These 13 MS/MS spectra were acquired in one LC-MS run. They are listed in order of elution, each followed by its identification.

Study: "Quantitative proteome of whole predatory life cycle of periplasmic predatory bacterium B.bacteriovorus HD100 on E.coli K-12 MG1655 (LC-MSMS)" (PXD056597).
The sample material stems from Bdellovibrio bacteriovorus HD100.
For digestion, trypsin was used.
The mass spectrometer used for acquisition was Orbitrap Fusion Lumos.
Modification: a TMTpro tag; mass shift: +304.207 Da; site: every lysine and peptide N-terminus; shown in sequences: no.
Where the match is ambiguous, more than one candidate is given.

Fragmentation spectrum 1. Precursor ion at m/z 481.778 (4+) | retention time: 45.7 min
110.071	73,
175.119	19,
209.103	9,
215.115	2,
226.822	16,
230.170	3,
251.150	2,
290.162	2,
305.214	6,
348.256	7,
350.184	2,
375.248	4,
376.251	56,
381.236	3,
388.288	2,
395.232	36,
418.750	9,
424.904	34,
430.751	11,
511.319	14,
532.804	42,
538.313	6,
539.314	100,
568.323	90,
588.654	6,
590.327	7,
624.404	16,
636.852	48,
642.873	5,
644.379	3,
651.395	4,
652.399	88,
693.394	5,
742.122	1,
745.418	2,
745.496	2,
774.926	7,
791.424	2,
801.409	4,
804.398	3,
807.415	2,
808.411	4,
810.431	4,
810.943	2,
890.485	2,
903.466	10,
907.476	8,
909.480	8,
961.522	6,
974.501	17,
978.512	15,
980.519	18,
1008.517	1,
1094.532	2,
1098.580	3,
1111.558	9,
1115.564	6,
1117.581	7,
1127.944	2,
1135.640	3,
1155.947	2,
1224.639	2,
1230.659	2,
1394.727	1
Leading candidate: AYIHAVEKNDR
Posterior probability: 99%
Matched intensity: 76%
Fragment assignments: 539.31 -> b2 | 568.32 -> y7++ | 652.40 -> b3 | 110.07 -> imm(H) | 376.25 -> b1 | 636.85 -> y8++ | 532.80 -> y6++ | 395.23 -> b4++ | 424.90 -> y8+++ | 175.12 -> y1 | 624.40 -> a3 | 511.32 -> a2 | 430.75 -> b5++ | 209.10 -> internal-HA | 418.75 -> y4++ | 774.93 -> y10++ | 348.26 -> a1 | 305.21 -> tag ion | 693.39 -> y9++ | 1135.64 -> y7 | 791.42 -> internal-EKND | 251.15 -> internal-IH

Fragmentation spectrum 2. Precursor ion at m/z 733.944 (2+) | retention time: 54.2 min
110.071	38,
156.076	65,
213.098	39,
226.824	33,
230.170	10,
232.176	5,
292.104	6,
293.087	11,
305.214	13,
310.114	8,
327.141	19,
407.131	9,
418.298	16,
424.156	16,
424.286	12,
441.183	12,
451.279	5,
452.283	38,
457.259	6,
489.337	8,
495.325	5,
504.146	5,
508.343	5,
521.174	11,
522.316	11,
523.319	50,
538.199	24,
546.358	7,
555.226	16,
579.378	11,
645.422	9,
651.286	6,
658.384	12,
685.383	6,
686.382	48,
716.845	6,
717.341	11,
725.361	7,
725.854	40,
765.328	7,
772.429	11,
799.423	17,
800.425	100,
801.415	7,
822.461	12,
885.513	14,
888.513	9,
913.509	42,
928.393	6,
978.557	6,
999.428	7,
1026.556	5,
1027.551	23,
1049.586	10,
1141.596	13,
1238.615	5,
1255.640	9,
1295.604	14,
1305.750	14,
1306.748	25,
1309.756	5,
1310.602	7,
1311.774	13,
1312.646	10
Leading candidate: LAGVGADAGK
Posterior probability: 90%
Matched intensity: 10%
Fragment assignments: 418.30 -> b1 | 305.21 -> tag ion | 822.46 -> y6 | 579.38 -> y3 | 1049.59 -> y9 | 645.42 -> b4 | 888.51 -> b7 | 489.34 -> b2 | 546.36 -> b3 | 978.56 -> y8 | 508.34 -> y2

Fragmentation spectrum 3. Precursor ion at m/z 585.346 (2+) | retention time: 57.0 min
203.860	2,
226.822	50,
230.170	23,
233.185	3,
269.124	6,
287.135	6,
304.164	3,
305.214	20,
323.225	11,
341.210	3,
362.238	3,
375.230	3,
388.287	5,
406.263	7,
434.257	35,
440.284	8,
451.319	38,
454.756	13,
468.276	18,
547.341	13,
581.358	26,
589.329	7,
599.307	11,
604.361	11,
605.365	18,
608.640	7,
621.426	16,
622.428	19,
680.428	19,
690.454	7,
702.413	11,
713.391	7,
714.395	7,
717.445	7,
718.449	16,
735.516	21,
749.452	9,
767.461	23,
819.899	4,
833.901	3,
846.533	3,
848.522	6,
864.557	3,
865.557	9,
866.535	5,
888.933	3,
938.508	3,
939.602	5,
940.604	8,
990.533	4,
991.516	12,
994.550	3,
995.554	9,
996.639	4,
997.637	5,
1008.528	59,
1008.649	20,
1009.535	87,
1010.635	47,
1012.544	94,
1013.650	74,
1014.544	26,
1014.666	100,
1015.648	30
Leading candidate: YLVSVER
Posterior probability: 90%
Matched intensity: 14%
Fragment assignments: 581.36 -> b2 | 767.46 -> b4 | 305.21 -> tag ion | 680.43 -> b3 | 468.28 -> b1 | 702.41 -> y6 | 749.45 -> b4-H2O | 440.28 -> a1 | 589.33 -> y5 | 287.14 -> y2-NH3 | 848.52 -> b5-H2O | 866.54 -> b5 | 304.16 -> y2

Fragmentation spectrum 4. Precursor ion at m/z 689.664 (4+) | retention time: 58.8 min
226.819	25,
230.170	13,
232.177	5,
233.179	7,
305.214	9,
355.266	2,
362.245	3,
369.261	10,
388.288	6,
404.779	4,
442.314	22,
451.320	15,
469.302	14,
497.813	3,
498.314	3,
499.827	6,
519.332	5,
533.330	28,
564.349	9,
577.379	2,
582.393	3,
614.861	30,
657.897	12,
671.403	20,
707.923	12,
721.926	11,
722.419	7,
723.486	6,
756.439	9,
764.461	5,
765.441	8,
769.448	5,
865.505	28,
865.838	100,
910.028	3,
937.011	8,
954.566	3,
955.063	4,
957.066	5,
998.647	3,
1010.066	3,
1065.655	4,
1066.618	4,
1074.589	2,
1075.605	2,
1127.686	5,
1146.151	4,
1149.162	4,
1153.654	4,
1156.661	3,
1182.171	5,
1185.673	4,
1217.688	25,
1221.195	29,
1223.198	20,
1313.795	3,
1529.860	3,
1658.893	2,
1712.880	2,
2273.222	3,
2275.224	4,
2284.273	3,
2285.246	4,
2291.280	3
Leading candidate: KAEGAYLTSVEDKK
Posterior probability: 99%
Matched intensity: 40%
Fragment assignments: 614.86 -> b6++ | 533.33 -> b5++ | 442.31 -> y2++ | 671.40 -> b7++ | 451.32 -> y1 | 469.30 -> b3++ | 707.92 -> y7++ | 721.93 -> b8++ | 369.26 -> b1++ | 305.21 -> tag ion | 756.44 -> b9-H2O++ | 564.35 -> y4++ | 765.44 -> b9++ | 937.01 -> b12++ | 499.83 -> y3++ | 764.46 -> y8++ | 1127.69 -> y4 | 1065.66 -> b5 | 404.78 -> b2++ | 498.31 -> b4++ isotope | 497.81 -> b4++ | 910.03 -> y11++ | 998.65 -> y3 | 1313.80 -> y6 | 1010.07 -> y13++

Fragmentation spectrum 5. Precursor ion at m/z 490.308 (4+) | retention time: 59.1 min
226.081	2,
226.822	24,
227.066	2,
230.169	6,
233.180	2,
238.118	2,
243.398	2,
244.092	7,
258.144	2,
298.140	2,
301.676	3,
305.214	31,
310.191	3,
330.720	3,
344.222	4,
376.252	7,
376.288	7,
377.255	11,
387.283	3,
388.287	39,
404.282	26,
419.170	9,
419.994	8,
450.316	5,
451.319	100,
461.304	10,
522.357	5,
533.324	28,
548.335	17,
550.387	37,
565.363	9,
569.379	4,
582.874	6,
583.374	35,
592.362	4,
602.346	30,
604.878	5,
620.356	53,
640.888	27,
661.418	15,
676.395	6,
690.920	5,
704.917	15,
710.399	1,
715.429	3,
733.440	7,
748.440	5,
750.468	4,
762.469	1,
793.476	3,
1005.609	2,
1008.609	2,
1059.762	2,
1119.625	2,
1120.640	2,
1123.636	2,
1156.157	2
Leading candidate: VESLKDQVK
Posterior probability: 99%
Matched intensity: 69%
Fragment assignments: 451.32 -> y1 | 620.36 -> b3 | 550.39 -> y2 | 583.37 -> b5++ | 305.21 -> tag ion | 602.35 -> b3-H2O | 533.32 -> b2 | 640.89 -> b6++ | 404.28 -> b1 | 548.34 -> internal-KD | 661.42 -> y3-NH3 | 704.92 -> b7++ | 733.44 -> b4 | 376.29 -> a1 | 244.09 -> internal-DQ | 676.40 -> internal-KDQ | 604.88 -> y5-NH3++ | 592.36 -> a3 | 715.43 -> b4-H2O | 793.48 -> y4 | 762.47 -> internal-ESLK

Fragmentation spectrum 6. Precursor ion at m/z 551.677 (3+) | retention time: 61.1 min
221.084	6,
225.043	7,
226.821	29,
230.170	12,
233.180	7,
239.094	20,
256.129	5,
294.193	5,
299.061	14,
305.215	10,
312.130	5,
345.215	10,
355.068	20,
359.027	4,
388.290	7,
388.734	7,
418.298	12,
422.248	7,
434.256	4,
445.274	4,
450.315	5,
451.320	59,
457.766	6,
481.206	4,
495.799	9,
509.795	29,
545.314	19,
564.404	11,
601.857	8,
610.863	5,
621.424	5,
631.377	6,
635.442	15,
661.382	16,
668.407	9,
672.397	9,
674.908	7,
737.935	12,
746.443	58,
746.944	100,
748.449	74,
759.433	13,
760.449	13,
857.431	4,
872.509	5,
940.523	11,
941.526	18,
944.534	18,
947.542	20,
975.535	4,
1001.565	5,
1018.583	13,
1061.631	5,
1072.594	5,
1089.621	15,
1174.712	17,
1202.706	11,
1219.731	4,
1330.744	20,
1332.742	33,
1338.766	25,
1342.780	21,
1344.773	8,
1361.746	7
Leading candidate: LRDSIEAIK
Posterior probability: 99%
Matched intensity: 30%
Fragment assignments: 451.32 -> y1 | 509.80 -> b6++ | 545.31 -> b7++ | 1174.71 -> a8 | 1089.62 -> b7 | 635.44 -> y3 | 759.43 -> b4-NH3 | 1018.58 -> b6 | 418.30 -> b1 | 1202.71 -> b8 | 564.40 -> y2 | 305.22 -> tag ion | 345.22 -> b3++ | 672.40 -> b3-NH3 | 601.86 -> b8++ | 388.73 -> b4++ | 1001.57 -> b6-NH3 | 1061.63 -> a7 | 872.51 -> b5-NH3 | 1072.59 -> b7-NH3 | 445.27 -> b5++

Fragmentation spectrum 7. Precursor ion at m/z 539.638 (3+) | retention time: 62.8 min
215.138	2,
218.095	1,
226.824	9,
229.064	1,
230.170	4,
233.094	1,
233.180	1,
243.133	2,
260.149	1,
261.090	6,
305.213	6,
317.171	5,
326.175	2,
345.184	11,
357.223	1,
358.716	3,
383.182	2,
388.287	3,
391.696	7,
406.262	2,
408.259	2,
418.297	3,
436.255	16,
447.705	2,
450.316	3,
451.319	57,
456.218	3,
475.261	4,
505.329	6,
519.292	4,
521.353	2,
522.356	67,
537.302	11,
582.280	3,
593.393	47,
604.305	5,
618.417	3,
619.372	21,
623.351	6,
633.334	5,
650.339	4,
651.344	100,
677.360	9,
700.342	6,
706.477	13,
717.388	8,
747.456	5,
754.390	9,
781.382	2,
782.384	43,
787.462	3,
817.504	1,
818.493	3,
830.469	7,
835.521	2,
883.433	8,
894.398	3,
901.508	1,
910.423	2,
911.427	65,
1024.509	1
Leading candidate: MTNMELAAK
Posterior probability: 99%
Matched intensity: 76%
Fragment assignments: 651.34 -> b3 | 522.36 -> y2 | 911.43 -> b5 | 451.32 -> y1 | 593.39 -> y3 | 782.38 -> b4 | 436.26 -> b1 | 706.48 -> y4 | 537.30 -> b2 | 754.39 -> a4 | 883.43 -> a5 | 305.21 -> tag ion | 505.33 -> y2-NH3 | 261.09 -> internal-ME | 623.35 -> a3 | 633.33 -> b3-H2O | 519.29 -> b2-H2O | 818.49 -> y5-NH3 | 894.40 -> b5-NH3 | 408.26 -> a1 | 215.14 -> internal-EL-CO | 835.52 -> y5 | 243.13 -> internal-EL | 1024.51 -> b6 | 233.09 -> internal-ME-CO | 817.50 -> y5-H2O
Probably co-isolated: LSNPALLETAQR (3+), giving 475.26 -> y4 | 604.31 -> y5 | 619.37 -> b3 | 717.39 -> y6 | 787.46 -> b5 | 830.47 -> y7 | 901.51 -> y8

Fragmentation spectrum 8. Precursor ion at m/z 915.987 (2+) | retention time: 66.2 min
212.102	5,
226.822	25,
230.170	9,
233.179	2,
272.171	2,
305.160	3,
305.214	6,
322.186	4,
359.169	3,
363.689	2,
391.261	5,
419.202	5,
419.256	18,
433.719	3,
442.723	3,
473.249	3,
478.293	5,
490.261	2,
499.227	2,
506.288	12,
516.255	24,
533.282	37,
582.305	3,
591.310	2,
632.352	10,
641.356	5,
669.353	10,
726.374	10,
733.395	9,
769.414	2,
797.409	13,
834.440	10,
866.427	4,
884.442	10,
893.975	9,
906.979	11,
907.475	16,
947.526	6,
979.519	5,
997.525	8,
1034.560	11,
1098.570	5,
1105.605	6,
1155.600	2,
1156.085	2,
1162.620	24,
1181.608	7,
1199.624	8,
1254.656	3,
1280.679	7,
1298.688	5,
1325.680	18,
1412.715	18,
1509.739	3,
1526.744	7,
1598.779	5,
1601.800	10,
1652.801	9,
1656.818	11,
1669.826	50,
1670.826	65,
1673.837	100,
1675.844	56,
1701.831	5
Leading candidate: NSYGASLTTVPNFR
Posterior probability: 99%
Matched intensity: 48%
Fragment assignments: 533.28 -> y4 | 1162.62 -> y11 | 516.26 -> y4-NH3 | 1325.68 -> y12 | 419.26 -> b1 | 1412.72 -> y13 | 907.48 -> prec-NH3++ | 797.41 -> b5 | 506.29 -> b2 | 1034.56 -> y9 | 906.98 -> prec-H2O++ | 884.44 -> b6 | 669.35 -> b3 | 726.37 -> b4 | 834.44 -> y7 | 632.35 -> y5 | 733.40 -> y6 | 997.53 -> b7 | 1199.62 -> b9 | 1280.68 -> b10-H2O | 1181.61 -> b9-H2O | 1105.61 -> y10 | 947.53 -> y8 | 305.21 -> tag ion | 1098.57 -> b8 | 1298.69 -> b10 | 641.36 -> a3 | 212.10 -> internal-PN | 419.20 -> y3-NH3 | 478.29 -> a2 | 979.52 -> b7-H2O | 391.26 -> a1 | 866.43 -> b6-H2O | 322.19 -> y2 | 305.16 -> y2-NH3 | 359.17 -> internal-PNF | 769.41 -> a5

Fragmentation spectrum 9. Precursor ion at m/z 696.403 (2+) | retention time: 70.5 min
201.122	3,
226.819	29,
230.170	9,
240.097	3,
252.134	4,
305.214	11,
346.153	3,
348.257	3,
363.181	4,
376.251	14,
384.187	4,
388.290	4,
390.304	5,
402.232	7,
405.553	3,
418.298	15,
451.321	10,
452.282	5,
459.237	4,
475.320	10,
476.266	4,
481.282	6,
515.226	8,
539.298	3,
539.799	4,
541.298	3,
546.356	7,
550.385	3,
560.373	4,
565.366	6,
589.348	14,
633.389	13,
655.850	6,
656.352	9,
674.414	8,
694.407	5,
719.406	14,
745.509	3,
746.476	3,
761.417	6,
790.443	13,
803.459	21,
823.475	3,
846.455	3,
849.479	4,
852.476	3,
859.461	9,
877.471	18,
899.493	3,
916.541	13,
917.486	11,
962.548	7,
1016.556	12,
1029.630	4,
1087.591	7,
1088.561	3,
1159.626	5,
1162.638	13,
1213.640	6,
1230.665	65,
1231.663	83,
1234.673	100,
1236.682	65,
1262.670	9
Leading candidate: AVAQELIGMR
Posterior probability: 99%
Matched intensity: 19%
Fragment assignments: 803.46 -> b5 | 589.35 -> y5 | 376.25 -> b1 | 916.54 -> b6 | 1016.56 -> y9 | 305.21 -> tag ion | 917.49 -> y8 | 475.32 -> b2 | 674.41 -> b4 | 546.36 -> b3 | 363.18 -> y3 | 1029.63 -> b7 | 476.27 -> y4 | 459.24 -> y4-NH3 | 348.26 -> a1 | 346.15 -> y3-NH3 | 846.46 -> y7

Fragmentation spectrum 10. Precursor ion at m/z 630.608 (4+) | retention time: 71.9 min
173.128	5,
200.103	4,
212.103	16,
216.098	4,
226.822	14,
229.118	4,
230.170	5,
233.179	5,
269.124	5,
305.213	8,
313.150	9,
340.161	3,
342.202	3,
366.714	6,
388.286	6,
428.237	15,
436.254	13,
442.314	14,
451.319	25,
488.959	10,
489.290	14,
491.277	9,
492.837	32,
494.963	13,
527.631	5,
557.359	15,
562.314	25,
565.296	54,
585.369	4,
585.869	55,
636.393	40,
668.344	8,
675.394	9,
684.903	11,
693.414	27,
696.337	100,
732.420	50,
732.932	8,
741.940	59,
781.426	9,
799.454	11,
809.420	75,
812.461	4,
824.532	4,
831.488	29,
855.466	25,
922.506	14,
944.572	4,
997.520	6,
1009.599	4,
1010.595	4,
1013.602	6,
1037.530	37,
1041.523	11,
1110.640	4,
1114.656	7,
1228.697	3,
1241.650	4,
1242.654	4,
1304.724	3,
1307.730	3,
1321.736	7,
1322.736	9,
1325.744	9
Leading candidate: MEMLIDPNTGETKK
Posterior probability: 99%
Matched intensity: 66%
Fragment assignments: 696.34 -> b3 | 809.42 -> b4 | 741.94 -> y8++ | 585.87 -> y5++ | 565.30 -> b2 | 636.39 -> y6++ | 1037.53 -> b6 | 492.84 -> y3++ | 693.41 -> y7++ | 451.32 -> y1 | 212.10 -> internal-PN | 557.36 -> y4++ | 442.31 -> y2++ | 922.51 -> b5 | 494.96 -> y8+++ | 436.25 -> b1 | 799.45 -> y9++ | 684.90 -> y7-NH3++ | 781.43 -> a4 | 313.15 -> internal-PNT | 668.34 -> a3 | 305.21 -> tag ion | 732.93 -> y8-H2O++ | 216.10 -> internal-NT | 229.12 -> internal-ID | 342.20 -> internal-LID

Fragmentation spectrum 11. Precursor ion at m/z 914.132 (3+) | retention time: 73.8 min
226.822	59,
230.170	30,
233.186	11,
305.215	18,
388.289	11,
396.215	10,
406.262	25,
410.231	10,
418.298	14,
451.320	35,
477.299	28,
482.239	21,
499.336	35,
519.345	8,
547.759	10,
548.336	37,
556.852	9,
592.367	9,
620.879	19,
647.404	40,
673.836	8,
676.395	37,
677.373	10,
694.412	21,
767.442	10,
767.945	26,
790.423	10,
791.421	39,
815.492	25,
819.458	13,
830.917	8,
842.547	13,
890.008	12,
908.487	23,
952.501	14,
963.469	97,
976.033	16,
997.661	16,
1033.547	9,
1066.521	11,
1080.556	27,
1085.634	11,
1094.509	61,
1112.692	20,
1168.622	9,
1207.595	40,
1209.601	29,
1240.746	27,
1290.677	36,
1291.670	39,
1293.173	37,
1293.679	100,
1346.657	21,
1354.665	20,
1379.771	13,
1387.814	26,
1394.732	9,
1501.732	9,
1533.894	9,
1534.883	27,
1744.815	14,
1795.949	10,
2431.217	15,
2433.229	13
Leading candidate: ITQPAWTEYHEQQFGQFVAR
Posterior probability: 90%
Matched intensity: 16%
Fragment assignments: 647.40 -> b3 | 1209.60 -> y10 | 1080.56 -> y9 | 815.49 -> b5 | 1346.66 -> y11 | 305.22 -> tag ion | 418.30 -> b1 | 952.50 -> y8 | 677.37 -> y6 | 1394.73 -> b9 | 519.35 -> b2 | 830.92 -> b11++ | 673.84 -> y11++
Probably co-isolated: TAAQDGDMIFFGADNKK (3+), giving 451.32 -> y1 | 477.30 -> b2 | 548.34 -> b3 | 676.40 -> b4 | 791.42 -> b5 | 963.47 -> b7 | 997.66 -> y3 | 1094.51 -> b8 | 1112.69 -> y4 | 1207.60 -> b9 | 1240.75 -> y6 | 1354.67 -> b10 | 1387.81 -> y7 | 1501.73 -> b11 | 1534.88 -> y8 | 1744.82 -> b14

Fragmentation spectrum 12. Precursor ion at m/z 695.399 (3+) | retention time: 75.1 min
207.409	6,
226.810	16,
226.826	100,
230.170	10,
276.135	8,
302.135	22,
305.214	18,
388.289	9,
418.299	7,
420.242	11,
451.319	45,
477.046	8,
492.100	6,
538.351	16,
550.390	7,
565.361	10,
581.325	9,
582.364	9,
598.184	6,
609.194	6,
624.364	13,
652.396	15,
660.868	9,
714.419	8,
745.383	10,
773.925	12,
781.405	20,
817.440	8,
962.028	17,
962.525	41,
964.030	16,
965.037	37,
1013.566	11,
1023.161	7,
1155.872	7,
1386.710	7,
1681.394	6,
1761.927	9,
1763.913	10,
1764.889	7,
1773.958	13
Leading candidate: DVFDAFKDSK
Posterior probability: 90%
Matched intensity: 24%
Fragment assignments: 451.32 -> y1 | 781.41 -> b4 | 305.21 -> tag ion | 538.35 -> y2 | 652.40 -> y6++ | 773.93 -> b8++ | 420.24 -> b1 | 817.44 -> b9++

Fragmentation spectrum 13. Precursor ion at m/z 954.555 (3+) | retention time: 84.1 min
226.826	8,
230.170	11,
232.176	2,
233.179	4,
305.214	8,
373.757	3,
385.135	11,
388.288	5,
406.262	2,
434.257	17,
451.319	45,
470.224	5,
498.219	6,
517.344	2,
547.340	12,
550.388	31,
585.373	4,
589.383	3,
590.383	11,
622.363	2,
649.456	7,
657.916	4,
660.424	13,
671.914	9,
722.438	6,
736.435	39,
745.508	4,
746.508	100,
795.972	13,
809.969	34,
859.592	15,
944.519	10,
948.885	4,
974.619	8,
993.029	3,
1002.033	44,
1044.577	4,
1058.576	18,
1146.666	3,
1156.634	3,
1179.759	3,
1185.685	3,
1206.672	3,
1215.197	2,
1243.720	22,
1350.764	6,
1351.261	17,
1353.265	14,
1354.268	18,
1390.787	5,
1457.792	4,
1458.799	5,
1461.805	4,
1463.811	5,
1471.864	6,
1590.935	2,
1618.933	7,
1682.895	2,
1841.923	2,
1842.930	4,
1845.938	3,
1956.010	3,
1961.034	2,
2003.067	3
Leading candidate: ELLSKYEFPGDDIPVVK
Posterior probability: 99%
Matched intensity: 75%
Fragment assignments: 746.51 -> y4 | 451.32 -> y1 | 1002.03 -> b12++ | 736.44 -> b7++ | 809.97 -> b8++ | 550.39 -> y2 | 1243.72 -> y9 | 1058.58 -> b13++ | 434.26 -> b1 | 859.59 -> y5 | 660.42 -> b3 | 547.34 -> b2 | 590.38 -> b5++ | 385.14 -> internal-PGDD | 944.52 -> b11++ | 671.91 -> b6++ | 974.62 -> y6 | 305.21 -> tag ion | 1618.93 -> b8 | 649.46 -> y3 | 1471.86 -> b7 | 498.22 -> internal-PGDDI | 1390.79 -> y10 | 948.89 -> prec-NH3+++ | 1156.63 -> b15++ | 1179.76 -> b5 | 993.03 -> b12-H2O++ | 1146.67 -> y8 | 2003.07 -> b12 | 373.76 -> y4++ | 1590.94 -> a8 | 406.26 -> a1 | 1682.90 -> y12 | 622.36 -> y9++